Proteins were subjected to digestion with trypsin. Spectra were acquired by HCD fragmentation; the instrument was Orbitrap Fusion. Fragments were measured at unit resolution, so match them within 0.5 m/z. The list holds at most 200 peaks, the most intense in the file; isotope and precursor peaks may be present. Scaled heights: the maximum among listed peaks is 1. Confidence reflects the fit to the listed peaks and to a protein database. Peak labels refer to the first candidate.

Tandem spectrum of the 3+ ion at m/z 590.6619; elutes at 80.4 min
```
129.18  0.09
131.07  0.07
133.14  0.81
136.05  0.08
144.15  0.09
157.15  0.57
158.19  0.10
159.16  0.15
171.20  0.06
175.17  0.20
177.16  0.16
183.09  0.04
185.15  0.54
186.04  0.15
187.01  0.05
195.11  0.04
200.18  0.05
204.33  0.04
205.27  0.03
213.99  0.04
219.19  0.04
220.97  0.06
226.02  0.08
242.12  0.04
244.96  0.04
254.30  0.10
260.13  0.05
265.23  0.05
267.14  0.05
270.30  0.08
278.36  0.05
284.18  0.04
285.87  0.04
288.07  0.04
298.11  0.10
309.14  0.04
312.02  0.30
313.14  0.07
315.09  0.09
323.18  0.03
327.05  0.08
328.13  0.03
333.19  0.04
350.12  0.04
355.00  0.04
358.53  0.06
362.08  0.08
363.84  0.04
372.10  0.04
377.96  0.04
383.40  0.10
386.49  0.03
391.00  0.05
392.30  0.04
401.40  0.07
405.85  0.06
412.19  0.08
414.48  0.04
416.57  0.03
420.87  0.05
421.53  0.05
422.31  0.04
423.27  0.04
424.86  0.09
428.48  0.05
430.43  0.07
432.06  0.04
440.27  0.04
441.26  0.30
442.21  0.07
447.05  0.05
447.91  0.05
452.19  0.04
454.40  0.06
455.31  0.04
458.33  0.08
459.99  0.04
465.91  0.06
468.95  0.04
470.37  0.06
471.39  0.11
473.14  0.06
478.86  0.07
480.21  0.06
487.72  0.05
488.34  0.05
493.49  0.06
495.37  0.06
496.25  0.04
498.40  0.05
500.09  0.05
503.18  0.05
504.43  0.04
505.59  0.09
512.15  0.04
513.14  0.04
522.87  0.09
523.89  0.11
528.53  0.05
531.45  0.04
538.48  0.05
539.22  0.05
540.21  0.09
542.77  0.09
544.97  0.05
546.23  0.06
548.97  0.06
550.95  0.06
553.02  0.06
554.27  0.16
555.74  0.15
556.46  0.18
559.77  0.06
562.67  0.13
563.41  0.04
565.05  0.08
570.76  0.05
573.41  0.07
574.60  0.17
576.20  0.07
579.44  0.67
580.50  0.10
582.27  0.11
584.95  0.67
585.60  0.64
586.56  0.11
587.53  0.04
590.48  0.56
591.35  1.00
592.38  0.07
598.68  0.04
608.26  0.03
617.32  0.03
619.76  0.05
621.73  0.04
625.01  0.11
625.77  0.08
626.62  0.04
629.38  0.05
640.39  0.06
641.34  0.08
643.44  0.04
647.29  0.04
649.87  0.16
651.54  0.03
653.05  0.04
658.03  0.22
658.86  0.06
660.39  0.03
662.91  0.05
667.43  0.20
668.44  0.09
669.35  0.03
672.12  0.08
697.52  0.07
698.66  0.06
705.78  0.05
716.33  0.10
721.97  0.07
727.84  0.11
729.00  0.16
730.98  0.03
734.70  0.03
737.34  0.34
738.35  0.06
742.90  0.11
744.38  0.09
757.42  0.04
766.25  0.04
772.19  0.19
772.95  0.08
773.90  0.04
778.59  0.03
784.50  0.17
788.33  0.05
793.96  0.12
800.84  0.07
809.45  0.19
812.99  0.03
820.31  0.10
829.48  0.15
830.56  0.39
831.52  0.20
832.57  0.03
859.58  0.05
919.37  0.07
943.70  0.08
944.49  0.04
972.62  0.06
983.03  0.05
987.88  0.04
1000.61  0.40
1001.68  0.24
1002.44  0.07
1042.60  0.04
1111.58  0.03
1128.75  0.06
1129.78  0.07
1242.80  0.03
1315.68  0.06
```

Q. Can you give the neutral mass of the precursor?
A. That works out to 1768.964 Da: (m/z − 1.00728) × 3.

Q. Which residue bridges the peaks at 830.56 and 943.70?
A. The observed gap, 113.14, agrees with the residue mass of leucine or isoleucine (L/I), 113.08.

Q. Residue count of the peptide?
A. 15 amino acid residues.

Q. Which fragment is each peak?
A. 175.17 (y1+); 312.02 (y2+); 441.26 (y3+); 554.27 (y4+); 667.43 (y5+); 830.56 (y6+); 943.70 (y7+); 1000.61 (y8+); 565.05 (y9++); 658.03 (y10++); 737.34 (y12++); 185.15 (b2+); 423.27 (y3-H2O+); 809.45 (b8-H2O+); 270.30 (a3+); 157.15 (a2+ or y1-H2O+); 584.95 (precursor-H2O+++); 136.05 (immonium Y); 159.16 (immonium W); 442.21 (y3+ 13C); 668.44 (y5+ 13C); 831.52 (y6+ 13C); 1001.68 (y8+ 13C)

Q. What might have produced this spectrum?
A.
1) LALGTWQGIYLIEHR (confidence 99%)

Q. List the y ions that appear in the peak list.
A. y1, y2, y3, y4, y5, y6, y7, y8, y9, y10 and y12.

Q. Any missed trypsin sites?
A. Zero.

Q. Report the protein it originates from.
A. Secondary thiamine-phosphate synthase enzyme YjbQ (KEC54_17860, A0AAX3WBN5), residues 131 to 145 (not unique: other genes encoding it, 1).

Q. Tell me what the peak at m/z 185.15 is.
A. The annotation at m/z 185.15 is b2+, which stands for the first 2 residues (LA), charge 1+.